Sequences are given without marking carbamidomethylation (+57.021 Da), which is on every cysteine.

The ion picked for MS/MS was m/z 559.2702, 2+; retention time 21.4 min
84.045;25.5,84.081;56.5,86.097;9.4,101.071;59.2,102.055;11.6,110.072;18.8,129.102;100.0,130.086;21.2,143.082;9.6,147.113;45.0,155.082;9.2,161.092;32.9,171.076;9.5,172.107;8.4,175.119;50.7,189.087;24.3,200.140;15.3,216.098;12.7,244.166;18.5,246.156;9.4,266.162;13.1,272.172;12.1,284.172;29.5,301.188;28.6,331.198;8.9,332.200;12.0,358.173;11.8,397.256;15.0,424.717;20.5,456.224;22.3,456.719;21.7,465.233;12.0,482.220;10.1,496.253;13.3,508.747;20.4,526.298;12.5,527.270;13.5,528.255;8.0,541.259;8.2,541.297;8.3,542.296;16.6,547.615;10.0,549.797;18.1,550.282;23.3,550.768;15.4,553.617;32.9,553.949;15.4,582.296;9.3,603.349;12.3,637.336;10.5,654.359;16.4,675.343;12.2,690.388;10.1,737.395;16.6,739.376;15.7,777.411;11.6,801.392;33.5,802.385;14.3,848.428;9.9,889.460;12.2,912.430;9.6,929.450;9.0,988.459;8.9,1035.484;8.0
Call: TSQM[+15.9949]QELHK [0.99]
Calculated mass: 1116.5234 Da
Mass error: +2.2 ppm
Share of listed intensity explained: 56%
Backbone bonds with an ion: 8 of 8
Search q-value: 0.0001
Protein match: U4/U6 small nuclear ribonucleoprotein Prp4 (PRPF4, O43172)
Precursor neutral mass: 1116.526 Da
Order not fixed by the main ion series: none
Peak annotations:
147.113 → y1
284.172 → y2
397.256 → y3
526.298 → y4
654.359 → y5
801.392 → y6
929.450 → y7
465.233 → y7++
508.747 → y8++
189.087 → b2
129.102 → y1-H2O
130.086 → y1-NH3
266.162 → y2-H2O
637.336 → y5-NH3
737.395 → y6-CH4SO
912.430 → y7-NH3
456.224 → y7-H2O++
456.719 → y7-NH3++
171.076 → b2-H2O
161.092 → a2
527.270 → p-CH4SO++
84.045 → immonium E-H2O
84.081 → immonium K-NH3
86.097 → immonium L/I
101.071 → immonium Q
102.055 → immonium E
110.072 → immonium H

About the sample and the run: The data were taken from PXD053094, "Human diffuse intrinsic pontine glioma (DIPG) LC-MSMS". This one is from Homo sapiens. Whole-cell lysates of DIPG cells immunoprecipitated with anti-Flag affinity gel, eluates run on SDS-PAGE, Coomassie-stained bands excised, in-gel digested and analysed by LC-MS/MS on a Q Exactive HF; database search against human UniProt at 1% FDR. The sample: material: anti-Flag immunoprecipitate from whole-cell lysate; extract: Flag affinity pull-down, SDS-PAGE gel bands. Enzymatic digestion was performed using trypsin. Fragmentation: HCD; instrument: Q Exactive HF.